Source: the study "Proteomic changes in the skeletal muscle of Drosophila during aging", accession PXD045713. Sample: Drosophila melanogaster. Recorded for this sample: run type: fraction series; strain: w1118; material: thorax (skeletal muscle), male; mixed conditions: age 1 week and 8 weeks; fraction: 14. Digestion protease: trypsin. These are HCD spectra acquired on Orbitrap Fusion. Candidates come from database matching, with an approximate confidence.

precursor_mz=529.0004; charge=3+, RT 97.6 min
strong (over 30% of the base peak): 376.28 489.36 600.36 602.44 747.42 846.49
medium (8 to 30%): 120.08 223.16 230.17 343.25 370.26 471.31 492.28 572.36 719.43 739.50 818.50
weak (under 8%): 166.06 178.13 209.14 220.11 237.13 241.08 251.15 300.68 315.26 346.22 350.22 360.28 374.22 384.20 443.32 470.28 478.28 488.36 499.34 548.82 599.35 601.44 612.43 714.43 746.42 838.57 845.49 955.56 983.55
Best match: (+229.16)-LQEFVHILK(+229.16)
Reliability: very high, 99%
Modifications: a TMT 6/10/11-plex tag on the N-terminus and a TMT 6/10/11-plex tag on K9; Elemental formula: C70[13C]8H127N15[15N]2O17; Calculated mass: 1583.9805 Da; Error: -0.7 ppm; Species: Drosophila melanogaster; Measured neutral mass: 1583.979 Da
Fragment ions: y2 (489.36); b4 (747.42); b5 (846.49); b3 (600.36); y3 (602.44); y1 (376.28); y4 (739.50); imm. F (120.08); a4 (719.43); intact tag (230.17); b6 2+ (492.28); a5 (818.50); b2 (471.31); internal-HI-CO (223.16); y4 2+ (370.26); b1 (343.25); a3 (572.36); internal-HI (251.15); b6 (983.55); a1 (315.26); internal-VH (237.13); y5 (838.57); b7 2+ (548.82); internal-VH-CO (209.14); a6 (955.56); a2 (443.32); internal-FVH (384.20); internal-VHI (350.22)